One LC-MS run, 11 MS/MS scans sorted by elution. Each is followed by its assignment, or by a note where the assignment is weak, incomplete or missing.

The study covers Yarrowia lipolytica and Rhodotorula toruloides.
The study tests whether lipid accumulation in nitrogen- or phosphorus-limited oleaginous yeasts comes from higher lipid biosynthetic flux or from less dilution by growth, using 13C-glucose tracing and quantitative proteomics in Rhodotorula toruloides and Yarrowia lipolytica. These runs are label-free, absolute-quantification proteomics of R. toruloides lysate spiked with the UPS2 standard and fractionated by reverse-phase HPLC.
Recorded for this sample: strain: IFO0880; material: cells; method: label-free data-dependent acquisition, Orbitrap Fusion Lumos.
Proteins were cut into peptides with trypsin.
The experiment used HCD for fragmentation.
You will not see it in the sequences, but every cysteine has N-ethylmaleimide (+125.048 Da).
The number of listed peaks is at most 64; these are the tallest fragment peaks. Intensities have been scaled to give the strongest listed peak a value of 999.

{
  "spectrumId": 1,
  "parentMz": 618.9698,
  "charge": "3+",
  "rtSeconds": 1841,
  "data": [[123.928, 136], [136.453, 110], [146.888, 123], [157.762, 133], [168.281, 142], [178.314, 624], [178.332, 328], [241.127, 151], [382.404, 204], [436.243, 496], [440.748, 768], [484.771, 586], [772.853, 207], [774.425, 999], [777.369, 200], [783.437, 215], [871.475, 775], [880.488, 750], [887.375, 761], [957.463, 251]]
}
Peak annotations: 774.425 is y8, 871.475 is y9, 436.243 is y9++, 484.771 is y10++, 887.375 is b10
Proposed sequence: RWGGGGGSDGPPPGGPPPPR
How sure: possible, 60%
Runners-up: anything else - possible, 40%

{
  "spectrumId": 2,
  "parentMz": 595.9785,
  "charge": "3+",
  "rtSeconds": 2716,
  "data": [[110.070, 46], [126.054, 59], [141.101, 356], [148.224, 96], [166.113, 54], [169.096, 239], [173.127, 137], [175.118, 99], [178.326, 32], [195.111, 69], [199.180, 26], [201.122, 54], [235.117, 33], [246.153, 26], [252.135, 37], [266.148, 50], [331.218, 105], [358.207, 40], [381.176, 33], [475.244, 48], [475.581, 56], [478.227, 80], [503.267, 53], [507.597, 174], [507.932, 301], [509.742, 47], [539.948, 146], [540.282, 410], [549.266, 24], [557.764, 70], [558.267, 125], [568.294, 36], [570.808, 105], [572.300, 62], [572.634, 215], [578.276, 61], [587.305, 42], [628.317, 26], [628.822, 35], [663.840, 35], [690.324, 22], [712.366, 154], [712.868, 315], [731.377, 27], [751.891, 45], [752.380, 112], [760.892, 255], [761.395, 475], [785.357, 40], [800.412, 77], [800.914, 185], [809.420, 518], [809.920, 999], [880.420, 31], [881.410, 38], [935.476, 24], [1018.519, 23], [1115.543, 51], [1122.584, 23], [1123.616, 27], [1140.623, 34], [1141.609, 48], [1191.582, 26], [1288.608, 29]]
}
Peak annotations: 175.118 is y1, 331.218 is y2, 166.113 is y2++, 503.267 is y4, 252.135 is y4++, 570.808 is y11++, 628.317 is y12++, 663.840 is y13++, 712.366 is y14++, 760.892 is y15++, 507.597 is y15+++, 809.420 is y16++, 539.948 is y16+++, 572.300 is y17+++, 169.096 is b2, 266.148 is b3, 1122.584 is y11-H2O, 751.891 is y15-H2O++, 752.380 is y15-NH3++, 800.412 is y16-H2O++, 800.914 is y16-NH3++, 141.101 is a2, 381.176 is int PPAD, 478.227 is int PPPAD, 549.266 is int PPPADA, 507.932 is y15+++ isotope, 628.822 is y12++ isotope, 809.920 is y16++ isotope
Proposed sequence: APPPPADAPILGADGDRR
How sure: confident, 99%
PTMs: none
Bond coverage: 10 of 17
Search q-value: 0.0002

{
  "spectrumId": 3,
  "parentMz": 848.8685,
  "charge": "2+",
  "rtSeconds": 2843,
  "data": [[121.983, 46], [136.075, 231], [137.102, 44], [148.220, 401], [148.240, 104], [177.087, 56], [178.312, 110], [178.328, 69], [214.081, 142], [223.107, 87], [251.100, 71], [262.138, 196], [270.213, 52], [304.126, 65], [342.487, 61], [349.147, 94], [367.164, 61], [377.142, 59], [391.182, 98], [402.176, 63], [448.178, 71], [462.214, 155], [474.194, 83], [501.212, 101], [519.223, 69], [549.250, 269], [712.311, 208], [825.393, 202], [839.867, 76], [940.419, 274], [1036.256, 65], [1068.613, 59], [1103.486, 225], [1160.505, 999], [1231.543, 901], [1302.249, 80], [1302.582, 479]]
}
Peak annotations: 262.138 is y2, 391.182 is y3, 462.214 is y4, 549.250 is y5, 712.311 is y6, 825.393 is y7, 940.419 is y8, 1103.486 is y9, 1160.505 is y10, 1231.543 is y11, 1302.582 is y12, 214.081 is b3-H2O, 377.142 is b4-H2O, 448.178 is b5-H2O, 519.223 is b6-H2O, 839.867 is parent-H2O++, 223.107 is int SY-CO, 251.100 is int SY, 136.075 is imm Y
Proposed sequence: GSSYAAGYDLYSAEDK
How sure: confident, 99%
PTMs: none
Bond coverage: 11 of 15
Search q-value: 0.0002

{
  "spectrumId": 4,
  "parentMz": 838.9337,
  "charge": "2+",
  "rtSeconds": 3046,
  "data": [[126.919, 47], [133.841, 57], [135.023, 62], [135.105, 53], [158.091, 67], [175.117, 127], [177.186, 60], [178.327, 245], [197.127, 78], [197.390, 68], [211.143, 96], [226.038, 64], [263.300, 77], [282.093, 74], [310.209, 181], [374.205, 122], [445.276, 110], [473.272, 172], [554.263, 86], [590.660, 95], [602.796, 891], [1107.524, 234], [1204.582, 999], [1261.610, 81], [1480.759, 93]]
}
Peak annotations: 175.117 is y1, 1107.524 is y10, 1204.582 is y11, 602.796 is y11++, 197.127 is b2, 310.209 is b3, 473.272 is b4, 158.091 is y1-NH3, 445.276 is a4, 211.143 is int PL, 374.205 is int PLY
Proposed sequence: VPLYPPSSQTAYTPR
How sure: probable, 90%
PTMs: none
Bond coverage: 5 of 14
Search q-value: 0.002

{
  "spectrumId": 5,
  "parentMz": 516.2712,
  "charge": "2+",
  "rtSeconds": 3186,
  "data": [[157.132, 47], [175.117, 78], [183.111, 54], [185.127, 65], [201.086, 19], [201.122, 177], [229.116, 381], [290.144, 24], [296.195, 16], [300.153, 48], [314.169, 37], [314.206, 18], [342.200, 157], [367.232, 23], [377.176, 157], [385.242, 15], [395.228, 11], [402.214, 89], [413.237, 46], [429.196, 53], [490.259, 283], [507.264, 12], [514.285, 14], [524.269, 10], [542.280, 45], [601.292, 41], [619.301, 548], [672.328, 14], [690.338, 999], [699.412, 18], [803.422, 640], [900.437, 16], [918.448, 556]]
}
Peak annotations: 175.117 is y1, 290.144 is y2, 377.176 is y3, 490.259 is y4, 619.301 is y5, 690.338 is y6, 803.422 is y7, 402.214 is y7++, 918.448 is y8, 229.116 is b2, 342.200 is b3, 413.237 is b4, 542.280 is b5, 601.292 is y5-H2O, 672.328 is y6-H2O, 900.437 is y8-H2O, 395.228 is b4-H2O, 524.269 is b5-H2O, 201.122 is a2, 314.206 is a3, 385.242 is a4, 514.285 is a5, 507.264 is parent-H2O++, 157.132 is int IA-CO, 185.127 is int IA, 201.086 is int AE, 300.153 is int DIA, 314.169 is int IAE, 429.196 is int DIAE
Proposed sequence: IDIAELSDR
How sure: confident, 99%
PTMs: none
Bond coverage: 8 of 8
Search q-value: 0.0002

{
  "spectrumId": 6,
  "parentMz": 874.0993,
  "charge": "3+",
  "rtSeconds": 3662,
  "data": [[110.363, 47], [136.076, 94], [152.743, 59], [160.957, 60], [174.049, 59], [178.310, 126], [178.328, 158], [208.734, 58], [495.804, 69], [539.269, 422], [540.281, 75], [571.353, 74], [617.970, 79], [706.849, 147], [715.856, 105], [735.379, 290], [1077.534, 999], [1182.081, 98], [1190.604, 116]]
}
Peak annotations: 1077.534 is y9, 539.269 is y9++, 1190.604 is y10, 540.281 is b11++, 715.856 is b14++, 706.849 is b14-H2O++, 136.076 is imm Y
Proposed sequence: LHASIPSSAQSSTYIPPLSEESYR
How sure: possible, 60%
Runners-up: anything else - possible, 40%

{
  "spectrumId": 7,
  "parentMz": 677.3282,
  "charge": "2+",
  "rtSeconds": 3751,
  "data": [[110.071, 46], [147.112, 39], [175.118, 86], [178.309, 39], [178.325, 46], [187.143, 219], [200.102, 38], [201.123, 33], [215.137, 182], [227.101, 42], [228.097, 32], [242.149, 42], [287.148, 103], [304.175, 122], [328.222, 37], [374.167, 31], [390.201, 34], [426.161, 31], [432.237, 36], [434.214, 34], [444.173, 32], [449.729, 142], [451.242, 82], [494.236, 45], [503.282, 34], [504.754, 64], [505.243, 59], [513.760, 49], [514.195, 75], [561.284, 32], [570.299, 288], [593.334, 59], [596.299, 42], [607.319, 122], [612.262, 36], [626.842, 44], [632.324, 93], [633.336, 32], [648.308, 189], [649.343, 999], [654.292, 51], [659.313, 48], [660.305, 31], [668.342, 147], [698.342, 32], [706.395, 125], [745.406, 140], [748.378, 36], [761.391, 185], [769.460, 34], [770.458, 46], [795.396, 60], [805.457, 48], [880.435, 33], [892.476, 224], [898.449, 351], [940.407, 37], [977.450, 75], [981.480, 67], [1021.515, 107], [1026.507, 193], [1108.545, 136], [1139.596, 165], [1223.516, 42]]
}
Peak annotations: 147.112 is y1, 503.282 is y4, 632.324 is y5, 745.406 is y6, 892.476 is y7, 1021.515 is y8, 1108.545 is y9, 596.299 is y10-H2O++, 228.097 is b3-H2O, 444.173 is b5-H2O
Proposed sequence: SGTSEFLENLEK
How sure: probable, 90%
PTMs: none
Bond coverage: 7 of 11
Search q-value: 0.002
Probable second peptide in the scan: TILQHLSEAWR [z=2] - 175.118 is y1, 215.137 is b2, 328.222 is b3, 432.237 is y3, 648.308 is y5, 761.391 is y6, 898.449 is y7, 1026.507 is y8, 1139.596 is y9

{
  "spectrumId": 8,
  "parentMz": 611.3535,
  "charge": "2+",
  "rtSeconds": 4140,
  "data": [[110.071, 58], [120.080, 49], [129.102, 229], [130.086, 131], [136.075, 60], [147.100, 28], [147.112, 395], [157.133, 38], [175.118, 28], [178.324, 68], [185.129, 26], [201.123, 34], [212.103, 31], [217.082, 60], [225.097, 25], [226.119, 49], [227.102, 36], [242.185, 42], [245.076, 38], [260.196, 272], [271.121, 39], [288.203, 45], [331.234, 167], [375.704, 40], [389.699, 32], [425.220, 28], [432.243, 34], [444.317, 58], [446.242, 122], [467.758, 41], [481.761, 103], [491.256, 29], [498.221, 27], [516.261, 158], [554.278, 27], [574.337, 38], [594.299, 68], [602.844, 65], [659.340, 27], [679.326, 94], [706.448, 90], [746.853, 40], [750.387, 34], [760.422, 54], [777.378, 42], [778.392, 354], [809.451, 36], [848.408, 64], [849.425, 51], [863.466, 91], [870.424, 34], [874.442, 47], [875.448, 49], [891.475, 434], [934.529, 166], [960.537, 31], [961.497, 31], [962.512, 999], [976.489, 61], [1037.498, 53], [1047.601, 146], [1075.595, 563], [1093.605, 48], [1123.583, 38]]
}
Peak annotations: 147.112 is y1, 260.196 is y2, 331.234 is y3, 444.317 is y4, 706.448 is y6, 516.261 is b4, 679.326 is b5, 778.392 is b6, 389.699 is b6++, 891.475 is b7, 446.242 is b7++, 962.512 is b8, 481.761 is b8++, 1075.595 is b9, 129.102 is y1-H2O, 130.086 is y1-NH3, 242.185 is y2-H2O, 271.121 is b2-NH3, 874.442 is b7-NH3, 1047.601 is a9, 602.844 is parent-NH3++, 157.133 is int LA-CO, 185.129 is int LA, 136.075 is imm Y, 875.448 is b7-NH3 isotope
Proposed sequence: MRLDYVLALK
How sure: confident, 99%
PTMs: none
Bond coverage: 6 of 9
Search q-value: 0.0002

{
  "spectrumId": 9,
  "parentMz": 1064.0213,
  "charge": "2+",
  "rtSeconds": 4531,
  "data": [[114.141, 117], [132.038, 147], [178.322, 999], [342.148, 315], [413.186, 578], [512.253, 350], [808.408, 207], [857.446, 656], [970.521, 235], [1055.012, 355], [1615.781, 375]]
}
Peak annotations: 857.446 is y9, 970.521 is y10, 1615.781 is y16, 808.408 is y16++, 342.148 is b2, 413.186 is b3, 512.253 is b4, 1055.012 is parent-H2O++
Proposed sequence: CLAVSSDDQLIASASHGSLK
How sure: probable, 90%
PTMs: only the fixed ones
Bond coverage: 5 of 19
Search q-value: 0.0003

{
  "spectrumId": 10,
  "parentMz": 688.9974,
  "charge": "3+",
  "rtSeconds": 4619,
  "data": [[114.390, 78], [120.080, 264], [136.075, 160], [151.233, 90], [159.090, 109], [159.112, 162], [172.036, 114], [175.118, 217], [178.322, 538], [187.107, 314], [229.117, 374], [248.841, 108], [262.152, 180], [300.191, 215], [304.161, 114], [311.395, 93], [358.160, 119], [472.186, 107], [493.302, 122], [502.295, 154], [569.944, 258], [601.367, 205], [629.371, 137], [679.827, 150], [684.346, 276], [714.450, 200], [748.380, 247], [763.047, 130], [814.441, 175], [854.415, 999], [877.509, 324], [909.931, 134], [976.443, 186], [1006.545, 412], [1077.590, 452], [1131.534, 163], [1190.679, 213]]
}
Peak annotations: 175.118 is y1, 262.152 is y2, 814.441 is y8, 684.346 is y12++, 748.380 is y14++, 854.415 is y16++, 569.944 is y16+++, 976.443 is y18++, 229.117 is b2, 358.160 is b3, 909.931 is y17-H2O++, 472.186 is int PDGAM, 159.090 is imm W
Proposed sequence: LDEPDGAMWHVGGLLPDSR
How sure: probable, 90%
PTMs: none
Bond coverage: 8 of 18
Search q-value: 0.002

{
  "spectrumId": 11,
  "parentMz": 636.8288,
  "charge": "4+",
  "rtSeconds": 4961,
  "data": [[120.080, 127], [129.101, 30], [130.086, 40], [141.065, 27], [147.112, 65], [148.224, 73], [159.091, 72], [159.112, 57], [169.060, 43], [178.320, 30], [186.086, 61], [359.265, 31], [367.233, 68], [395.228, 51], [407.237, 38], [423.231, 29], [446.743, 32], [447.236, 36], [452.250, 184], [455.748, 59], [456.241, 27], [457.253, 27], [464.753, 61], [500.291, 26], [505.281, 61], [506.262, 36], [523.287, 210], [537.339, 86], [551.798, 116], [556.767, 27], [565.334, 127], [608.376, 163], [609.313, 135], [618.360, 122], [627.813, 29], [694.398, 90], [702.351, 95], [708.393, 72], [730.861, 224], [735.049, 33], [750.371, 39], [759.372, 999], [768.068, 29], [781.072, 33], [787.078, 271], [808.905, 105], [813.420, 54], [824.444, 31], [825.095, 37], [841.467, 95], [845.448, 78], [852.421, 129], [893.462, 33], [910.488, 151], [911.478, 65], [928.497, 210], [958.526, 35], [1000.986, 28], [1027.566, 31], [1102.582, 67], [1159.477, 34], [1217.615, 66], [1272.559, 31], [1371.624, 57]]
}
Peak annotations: 147.112 is y1, 359.265 is y3, 708.393 is y6, 845.448 is y7, 423.231 is y7++, 958.526 is y8, 523.287 is y9++, 1102.582 is y10, 551.798 is y10++, 1217.615 is y11, 609.313 is y11++, 702.351 is y12++, 730.861 is y13++, 759.372 is y14++, 808.905 is y15++, 852.421 is y16++, 735.049 is y20+++, 768.068 is y21+++, 787.078 is y22+++, 825.095 is y23+++, 186.086 is b2, 694.398 is b7, 841.467 is b8, 928.497 is b9, 464.753 is b9++, 1027.566 is b10, 750.371 is b15++, 129.101 is y1-H2O, 130.086 is y1-NH3, 169.060 is b2-NH3, 824.444 is b8-NH3, 910.488 is b9-H2O, 911.478 is b9-NH3, 455.748 is b9-H2O++, 456.241 is b9-NH3++, 505.281 is b10-H2O++, 120.080 is imm F, 159.091 is imm W
Proposed sequence: ANGVRPVFSVGGWDGSLHFSDLVK
How sure: probable, 85%
Runners-up: ANGVRPVFSVGGWDGSIHFSDLVK - unlikely, 10%
These differ only by I and L, which have the same mass.
PTMs: none
Bond coverage: 18 of 23
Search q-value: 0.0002